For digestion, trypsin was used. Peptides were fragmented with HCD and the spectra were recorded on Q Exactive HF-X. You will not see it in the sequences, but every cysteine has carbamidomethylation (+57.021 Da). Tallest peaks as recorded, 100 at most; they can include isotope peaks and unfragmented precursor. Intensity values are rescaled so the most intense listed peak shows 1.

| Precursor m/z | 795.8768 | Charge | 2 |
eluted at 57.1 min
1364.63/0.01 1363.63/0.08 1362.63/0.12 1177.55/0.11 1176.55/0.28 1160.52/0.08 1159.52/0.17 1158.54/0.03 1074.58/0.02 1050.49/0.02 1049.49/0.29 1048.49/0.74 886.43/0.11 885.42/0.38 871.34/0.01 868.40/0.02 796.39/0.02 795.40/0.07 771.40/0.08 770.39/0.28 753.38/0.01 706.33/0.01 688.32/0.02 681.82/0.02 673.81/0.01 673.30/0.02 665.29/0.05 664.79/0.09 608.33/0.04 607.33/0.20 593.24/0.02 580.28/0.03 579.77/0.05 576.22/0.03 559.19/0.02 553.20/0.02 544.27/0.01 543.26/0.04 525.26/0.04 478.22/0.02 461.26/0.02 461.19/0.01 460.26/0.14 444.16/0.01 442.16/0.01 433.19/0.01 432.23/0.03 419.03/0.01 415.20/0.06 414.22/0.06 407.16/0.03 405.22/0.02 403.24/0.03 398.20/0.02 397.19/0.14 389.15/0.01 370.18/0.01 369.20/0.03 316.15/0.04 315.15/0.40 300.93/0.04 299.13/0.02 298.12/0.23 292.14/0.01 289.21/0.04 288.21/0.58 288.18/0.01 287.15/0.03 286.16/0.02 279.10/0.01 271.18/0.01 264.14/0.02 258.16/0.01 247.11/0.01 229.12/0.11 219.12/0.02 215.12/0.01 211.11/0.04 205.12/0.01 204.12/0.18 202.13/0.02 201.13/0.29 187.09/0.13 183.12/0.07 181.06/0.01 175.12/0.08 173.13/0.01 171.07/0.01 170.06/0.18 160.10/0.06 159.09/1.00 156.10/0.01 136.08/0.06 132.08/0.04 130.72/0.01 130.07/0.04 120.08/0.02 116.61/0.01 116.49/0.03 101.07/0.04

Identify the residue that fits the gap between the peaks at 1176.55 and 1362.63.
The spacing comes out at 186.08. That corresponds to tryptophan (W), residue mass 186.08.

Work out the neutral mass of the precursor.
(m/z − 1.00728) × 2 = 1589.739 Da.

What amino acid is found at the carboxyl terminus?
That is arginine (R).

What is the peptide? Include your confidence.
EVWQYDYFGDLR
Probability: 99%

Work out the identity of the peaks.
immonium W = 159.09, y8+ = 1048.49, y2+ = 288.21, internal WQ = 315.15, y7+ = 885.42, a2+ = 201.13, y8+ isotope = 1049.49, y6+ = 770.39, y9+ = 1176.55, y5+ = 607.33, y9-NH3+ = 1159.52, b3-H2O+ = 397.19, y4+ = 460.26, y10+ = 1362.63, y9+ isotope = 1177.55, b2+ = 229.12, y7+ isotope = 886.43, y1+ = 175.12, y6+ isotope = 771.40, y9-NH3+ isotope = 1160.52, y10+ isotope = 1363.63, immonium W isotope = 160.10, b3+ = 415.20, immonium Y = 136.08, internal VWQ = 414.22, y9-H2O++ = 579.77, b2-H2O+ = 211.11, internal WQ isotope = 316.15, immonium Q = 101.07, y2+ isotope = 289.21, b4+ = 543.26, y5+ isotope = 608.33, y9-H2O+ = 1158.54, y3+ = 403.24, internal WQ-CO = 287.15, internal QYD = 407.16, y9-H2O++ isotope = 580.28, immonium F = 120.08, y8+ 2nd isotope = 1050.49, internal VW = 286.16, b5-H2O+ = 688.32, y4+ isotope = 461.26, y10++ = 681.82, b3-H2O+ isotope = 398.20, a2+ isotope = 202.13, y7-NH3+ = 868.40, internal WQY = 478.22, y10-NH3++ = 673.30, internal QY-CO = 264.14, b5+ = 706.33, internal VW-CO = 258.16, y2-NH3+ = 271.18, internal QY = 292.14, b4+ isotope = 544.27, internal YDY = 442.16, y10+ 2nd isotope = 1364.63, internal YD = 279.10, y10-NH3++ isotope = 673.81

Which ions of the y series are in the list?
y1, y2, y3, y4, y5, y6, y7, y8, y9 and y10.

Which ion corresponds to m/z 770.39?
Peak m/z 770.39 -> y6+: the last 6 residues (YFGDLR), charge 1+.

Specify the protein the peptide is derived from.
Two-component response regulator (resD, A0A2X0RMS0, Brochothrix thermosphacta), residues 191 to 202; the same sequence is also encoded elsewhere (other genes: 1).

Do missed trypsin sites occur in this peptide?
Missed sites: 0.